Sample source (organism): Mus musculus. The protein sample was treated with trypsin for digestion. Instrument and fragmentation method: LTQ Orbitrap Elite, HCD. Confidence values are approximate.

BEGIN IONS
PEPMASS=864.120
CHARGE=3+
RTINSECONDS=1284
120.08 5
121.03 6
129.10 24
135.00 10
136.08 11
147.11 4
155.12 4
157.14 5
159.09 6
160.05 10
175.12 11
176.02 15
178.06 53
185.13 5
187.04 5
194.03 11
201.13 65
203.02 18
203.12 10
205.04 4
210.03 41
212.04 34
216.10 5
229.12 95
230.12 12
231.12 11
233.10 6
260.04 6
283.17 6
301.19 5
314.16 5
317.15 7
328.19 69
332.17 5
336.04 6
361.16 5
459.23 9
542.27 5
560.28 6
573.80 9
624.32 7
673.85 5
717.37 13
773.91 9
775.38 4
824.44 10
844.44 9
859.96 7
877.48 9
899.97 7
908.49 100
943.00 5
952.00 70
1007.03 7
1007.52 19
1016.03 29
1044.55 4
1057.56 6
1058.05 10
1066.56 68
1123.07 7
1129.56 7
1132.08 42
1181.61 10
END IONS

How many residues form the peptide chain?
It has 24 residues.

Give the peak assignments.
- 175.12: y1
- 877.48: y7
- 573.80: y10^2
- 624.32: y11^2
- 673.85: y12^2
- 717.37: y13^2
- 773.91: y14^2
- 824.44: y15^2
- 859.96: y16^2
- 908.49: y17^2
- 952.00: y18^2
- 1016.03: y19^2
- 1066.56: y20^2
- 1132.08: y21^2
- 1181.61: y22^2
- 229.12: b2
- 328.19: b3
- 459.23: b4
- 560.28: b5
- 775.38: b7
- 1129.56: y10-NH3
- 899.97: y17-NH3^2
- 943.00: y18-H2O^2
- 1007.03: y19-H2O^2
- 1007.52: y19-NH3^2
- 1057.56: y20-H2O^2
- 1058.05: y20-NH3^2
- 1123.07: y21-H2O^2
- 542.27: b5-H2O
- 201.13: a2
- 203.12: internal VM-CO
- 216.10: internal QS
- 231.12: internal VM
- 233.10: internal MT
- 314.16: internal VMT-H2O
- 317.15: internal TQS
- 332.17: internal VMT
- 361.16: internal MTQ

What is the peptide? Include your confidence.
DIVMTQSPATLSVTPGDRVSLSC[Carbamidomethyl]R
Chance of being right: 90%

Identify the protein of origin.
B2 12-1 anti-human butyrylcholinesterase (BChE) light chain variable region (A0A0M4KPD8), residues 1 to 24 (shared; other genes: 1).

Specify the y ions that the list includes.
y1, y7, y10, y11, y12, y13, y14, y15, y16, y17, y18, y19, y20, y21 and y22.

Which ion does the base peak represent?
The ion at m/z 908.49 is y17^2, corresponding to the last 17 residues (PATLSVTPGDRVSLSCR), charge 2+.